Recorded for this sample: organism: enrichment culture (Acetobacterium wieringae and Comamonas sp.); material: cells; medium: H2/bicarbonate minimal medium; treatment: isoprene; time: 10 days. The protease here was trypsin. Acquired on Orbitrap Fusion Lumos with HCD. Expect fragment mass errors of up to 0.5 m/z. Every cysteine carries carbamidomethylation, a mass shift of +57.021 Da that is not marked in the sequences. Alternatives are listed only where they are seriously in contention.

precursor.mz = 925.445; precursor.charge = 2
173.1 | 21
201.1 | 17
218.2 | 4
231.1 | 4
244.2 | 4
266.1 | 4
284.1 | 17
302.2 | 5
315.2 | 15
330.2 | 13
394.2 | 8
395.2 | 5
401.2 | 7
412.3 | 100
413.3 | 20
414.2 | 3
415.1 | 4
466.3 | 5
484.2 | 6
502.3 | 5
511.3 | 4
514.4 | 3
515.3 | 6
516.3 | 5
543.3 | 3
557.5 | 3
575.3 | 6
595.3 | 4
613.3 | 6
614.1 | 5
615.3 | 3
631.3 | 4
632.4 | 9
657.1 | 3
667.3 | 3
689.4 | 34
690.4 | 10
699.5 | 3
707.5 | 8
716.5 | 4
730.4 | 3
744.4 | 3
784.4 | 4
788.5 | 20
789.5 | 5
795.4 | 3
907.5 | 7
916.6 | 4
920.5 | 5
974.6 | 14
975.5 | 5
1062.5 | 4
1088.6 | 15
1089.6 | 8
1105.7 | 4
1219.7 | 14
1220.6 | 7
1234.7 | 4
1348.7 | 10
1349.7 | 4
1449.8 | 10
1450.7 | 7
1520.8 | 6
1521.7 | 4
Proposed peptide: SLEATEMNWVGGYPPAK (99%)
Modifications: none; Elemental formula: C83H124N20O26S; Theoretical neutral mass: 1848.8716 Da; Backbone bonds with an ion: 14 of 16; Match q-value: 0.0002
Marked peaks:
412.3: y4
689.4: y7
173.1: a2
413.3: y4 iso1
788.5: y8
201.1: b2
1088.6: y10
315.2: y3
1219.7: y11
974.6: y9
330.2: b3
690.4: y7 iso1
1449.8: y13
1348.7: y12
632.4: y6
1089.6: y10 iso1
394.2: y4-H2O
1450.7: y13 iso1
1220.6: y11 iso1
401.2: b4
575.3: y5
484.2: b5-H2O
1520.8: y14
613.3: b6-H2O
789.5: y8 iso1
302.2: a3
502.3: b5
975.5: y9 iso1
631.3: b6
1062.5: b9
1521.7: y14 iso1
916.6: p-H2O^2
1349.7: y12 iso1
218.2: y2
744.4: b7-H2O